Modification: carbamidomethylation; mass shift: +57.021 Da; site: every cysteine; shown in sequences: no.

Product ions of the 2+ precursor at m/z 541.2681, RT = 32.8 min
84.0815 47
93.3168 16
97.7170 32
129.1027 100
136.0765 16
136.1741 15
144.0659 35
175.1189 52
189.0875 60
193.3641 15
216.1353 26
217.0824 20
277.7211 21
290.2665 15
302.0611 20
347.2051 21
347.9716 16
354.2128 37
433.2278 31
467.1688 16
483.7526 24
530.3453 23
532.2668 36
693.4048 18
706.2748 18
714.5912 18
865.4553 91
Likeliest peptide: DTGDYQVKR
Certainty: firm, 99%
Modifications: none
Elemental formula: C45H72N14O17
Share of listed intensity explained: 52%
Bond coverage: 5 of 8
Taxon: Staphylococcus aureus
Order taken from the database: G3-D4, Q6-K8
Fragment matches: y1 = 175.1189; y4 = 530.3453; y5 = 693.4048; y5^2 = 347.2051; y7 = 865.4553; y7^2 = 433.2278; y8^2 = 483.7526; b2 = 217.0824; a2 = 189.0875; precursor-H2O^2 = 532.2668; imm(K-NH3) = 84.0815; imm(Y) = 136.0765

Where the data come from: The sample material stems from Staphylococcus aureus. The sample: material: cytoplasmic proteins; method: label-free nanoLC-MS/MS. Digestion protease: trypsin.